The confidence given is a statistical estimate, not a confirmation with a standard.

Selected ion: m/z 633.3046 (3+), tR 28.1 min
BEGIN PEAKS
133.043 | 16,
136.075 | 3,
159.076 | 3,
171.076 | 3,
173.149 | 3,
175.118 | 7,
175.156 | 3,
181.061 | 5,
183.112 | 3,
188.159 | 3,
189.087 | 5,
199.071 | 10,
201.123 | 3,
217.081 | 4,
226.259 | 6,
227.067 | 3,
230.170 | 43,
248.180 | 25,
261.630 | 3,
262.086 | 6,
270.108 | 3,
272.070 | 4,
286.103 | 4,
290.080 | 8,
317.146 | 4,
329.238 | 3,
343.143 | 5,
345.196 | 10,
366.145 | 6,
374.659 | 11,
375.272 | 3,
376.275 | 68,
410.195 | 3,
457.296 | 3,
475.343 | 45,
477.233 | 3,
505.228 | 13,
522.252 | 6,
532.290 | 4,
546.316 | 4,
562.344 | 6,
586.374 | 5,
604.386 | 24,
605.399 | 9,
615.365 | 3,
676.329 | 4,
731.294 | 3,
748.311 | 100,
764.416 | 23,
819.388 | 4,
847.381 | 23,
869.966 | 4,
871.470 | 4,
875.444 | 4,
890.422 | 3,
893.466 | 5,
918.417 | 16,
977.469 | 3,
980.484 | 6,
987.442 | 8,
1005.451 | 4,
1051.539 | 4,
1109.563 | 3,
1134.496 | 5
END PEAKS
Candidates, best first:
* (+229.16)-DC(+57.02)QDVASEC(+57.02)EVK(+229.16)	99%
Mods: a TMT 6/10/11-plex tag on the N-terminus, carbamidomethylation on C2, carbamidomethylation on C9 and a TMT 6/10/11-plex tag on K12; Elemental formula: C71[13C]8H130N18[15N]2O29S2; Theoretical neutral mass: 1896.8963 Da; Bonds covered: 10 of 11; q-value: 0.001; Source protein: Thioredoxin (TXN, P10599); Organism: Homo sapiens; Termini: one end was not made by the enzyme; Order not fixed by the main ion series: Q3-D4
Peak annotations: 748.311: b(4) | 376.275: y(1) | 475.343: y(2) | 230.170: intact tag | 604.386: y(3) | 847.381: b(5) | 764.416: y(4) | 133.043: C(cam) immonium | 918.417: b(6) | 505.228: b(2) | 199.071: int SE-H2O | 345.196: b(1) | 987.442: b(7)-H2O | 290.080: int EC(+57.02) | 262.086: int EC(+57.02)-CO | 980.484: y(6) | 893.466: y(5) | 586.374: y(3)-H2O | 189.087: int SE-CO | 1134.496: b(8) | 1005.451: b(7) | 217.081: int SE | 875.444: y(5)-H2O | 272.070: int EC(+57.02)-H2O | 819.388: a(5) | 159.076: int AS | 477.233: a(2) | 890.422: a(6)

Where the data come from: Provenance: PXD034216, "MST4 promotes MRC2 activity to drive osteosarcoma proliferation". This one is from Homo sapiens. Sample details: strain: SaOS-2; material: osteosarcoma cells; tmt mix: MST4 overexpression and empty vector control, three replicates each. The protein sample was treated with trypsin for digestion. Mass spectrometer Orbitrap Fusion, fragmentation HCD.